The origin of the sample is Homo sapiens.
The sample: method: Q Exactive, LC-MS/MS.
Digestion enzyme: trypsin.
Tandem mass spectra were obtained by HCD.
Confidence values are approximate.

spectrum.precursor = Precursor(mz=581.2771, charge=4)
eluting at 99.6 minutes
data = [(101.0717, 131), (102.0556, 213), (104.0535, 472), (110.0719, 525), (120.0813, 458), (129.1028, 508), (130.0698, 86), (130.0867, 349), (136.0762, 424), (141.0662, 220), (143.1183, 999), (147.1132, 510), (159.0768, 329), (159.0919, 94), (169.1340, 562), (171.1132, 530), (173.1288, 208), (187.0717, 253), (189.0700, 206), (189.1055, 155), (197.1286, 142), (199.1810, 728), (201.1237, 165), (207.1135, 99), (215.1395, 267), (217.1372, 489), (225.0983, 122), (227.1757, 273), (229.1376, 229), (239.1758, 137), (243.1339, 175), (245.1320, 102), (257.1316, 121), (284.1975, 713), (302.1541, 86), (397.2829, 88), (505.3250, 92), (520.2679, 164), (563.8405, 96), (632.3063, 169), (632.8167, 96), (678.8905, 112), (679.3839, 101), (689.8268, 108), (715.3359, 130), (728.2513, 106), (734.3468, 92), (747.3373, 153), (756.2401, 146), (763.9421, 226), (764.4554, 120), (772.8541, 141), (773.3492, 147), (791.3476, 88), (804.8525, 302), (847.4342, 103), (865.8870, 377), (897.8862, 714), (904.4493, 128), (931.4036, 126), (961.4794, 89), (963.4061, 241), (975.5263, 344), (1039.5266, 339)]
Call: GIIIMGEDDDSHPSEM[+15.9949]RLYK, probability 99%
Chemical formula: C98H156N26O35S2 | Theoretical neutral mass: 2321.0668 Da | Mass error: +5.4 ppm | Explained intensity: 70% | From protein: PITH domain-containing protein 1 (PITHD1, Q9GZP4) | Organism: Homo sapiens | Order not shown by the fragments: G1-I2, G6-E7, S11-H12, P13-Y19
Assignments:
- y_1+, 147.1132
- y_8+, 1039.5266
- y_8++, 520.2679
- y_10++, 632.3063
- y_11++, 689.8268
- y_12++, 747.3373
- y_13++, 804.8525
- y_15++, 897.8862
- y_16++, 963.4061
- b_2+, 171.1132
- b_3+, 284.1975
- b_4+, 397.2829
- y_1-H2O+, 129.1028
- y_1-NH3+, 130.0867
- y_8-CH4SO+, 975.5263
- y_12-CH4SO++, 715.3359
- y_13-CH4SO++, 772.8541
- y_15-CH4SO++, 865.8870
- y_16-CH4SO++, 931.4036
- a_2+, 143.1183
- int GE-CO, 159.0768
- int GE, 187.0717
- int MG, 189.0700
- int II-CO, 199.1810
- int IM-CO, 217.1372
- int SH, 225.0983
- int II, 227.1757
- int IM, 245.1320
- int IMG, 302.1541
- immonium E, 102.0556
- immonium M, 104.0535
- immonium H, 110.0719
- immonium Y, 136.0762
- y_13-CH4SO++ isotope, 773.3492